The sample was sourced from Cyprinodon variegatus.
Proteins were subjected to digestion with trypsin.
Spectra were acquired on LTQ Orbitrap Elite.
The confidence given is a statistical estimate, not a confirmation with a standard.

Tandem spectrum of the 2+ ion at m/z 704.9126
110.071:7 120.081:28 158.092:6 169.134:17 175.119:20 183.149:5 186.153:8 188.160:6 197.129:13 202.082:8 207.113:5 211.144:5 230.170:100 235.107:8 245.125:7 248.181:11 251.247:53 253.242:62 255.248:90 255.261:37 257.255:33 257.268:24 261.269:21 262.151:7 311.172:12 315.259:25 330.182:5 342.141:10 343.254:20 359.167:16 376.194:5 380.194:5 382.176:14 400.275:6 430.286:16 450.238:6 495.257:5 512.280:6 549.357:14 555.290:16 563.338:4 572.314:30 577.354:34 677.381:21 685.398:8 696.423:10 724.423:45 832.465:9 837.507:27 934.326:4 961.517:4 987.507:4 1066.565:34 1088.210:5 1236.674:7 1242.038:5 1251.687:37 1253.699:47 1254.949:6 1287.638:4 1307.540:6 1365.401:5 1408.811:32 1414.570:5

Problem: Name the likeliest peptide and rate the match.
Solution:
#1 [TMT6plex]-ISFFLPVNSR - high, 99%

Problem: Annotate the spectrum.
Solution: y_1 (175.119), y_2 (262.151), y_3 (376.194), y_5 (572.314), y_6 (685.398), y_7 (832.465), y_9 (1066.565), b_1 (343.254), b_2 (430.286), b_3 (577.354), b_4 (724.423), b_5 (837.507), y_1-NH3 (158.092), y_2-NH3 (245.125), y_3-NH3 (359.167), y_5-NH3 (555.290), y_8-H2O (961.517), a_1 (315.259), a_3 (549.357), a_4 (696.423), prec (1408.811), int(PVN) (311.172), int(SFF) (382.176), int(SFFL) (495.257), Imm-F (120.081), tag ion (230.170)

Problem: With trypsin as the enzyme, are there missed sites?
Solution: None present.